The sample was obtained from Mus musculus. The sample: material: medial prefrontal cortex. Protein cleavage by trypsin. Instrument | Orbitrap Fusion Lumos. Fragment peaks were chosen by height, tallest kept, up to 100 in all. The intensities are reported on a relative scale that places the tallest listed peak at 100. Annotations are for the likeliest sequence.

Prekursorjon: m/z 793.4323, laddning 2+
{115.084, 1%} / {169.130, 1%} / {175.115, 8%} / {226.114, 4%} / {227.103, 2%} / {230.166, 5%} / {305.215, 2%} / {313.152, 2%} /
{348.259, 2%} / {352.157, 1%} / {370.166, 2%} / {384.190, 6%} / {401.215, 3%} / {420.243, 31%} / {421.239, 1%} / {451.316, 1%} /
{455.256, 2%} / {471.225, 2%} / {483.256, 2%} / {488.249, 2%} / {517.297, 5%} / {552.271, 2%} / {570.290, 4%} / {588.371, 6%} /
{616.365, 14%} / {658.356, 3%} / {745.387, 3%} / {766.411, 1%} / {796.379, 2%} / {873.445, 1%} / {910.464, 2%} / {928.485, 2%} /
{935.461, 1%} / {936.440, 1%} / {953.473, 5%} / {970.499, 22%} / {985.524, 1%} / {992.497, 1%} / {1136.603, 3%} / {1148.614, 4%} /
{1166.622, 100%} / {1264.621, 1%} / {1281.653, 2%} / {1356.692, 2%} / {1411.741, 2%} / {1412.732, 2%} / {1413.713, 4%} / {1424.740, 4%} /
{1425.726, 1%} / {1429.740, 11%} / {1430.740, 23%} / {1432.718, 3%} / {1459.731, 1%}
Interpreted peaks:
ion	m/z
int PE	227.103
intact tag	305.215
int PQS	313.152
y3-17	384.190
y3	401.215
b1	420.243
y4-17	471.225
int PQSGL	483.256
y4	488.249
b2	517.297
int PQSGLS	570.290
a3	588.371
b3	616.365
y6	658.356
y7	745.387
y8	873.445
y9-17	953.473
y9	970.499
b7	985.524
y11-18	1148.614
y11	1166.622
b11	1411.741
Possible peptides:
- (tmtpro)-DPVPQSGLSPER, probability 0.99
Modified residues: a TMTpro tag on the N-terminus; Theoretical neutral mass: 1584.8432 Da; Observed mass: 1584.850 Da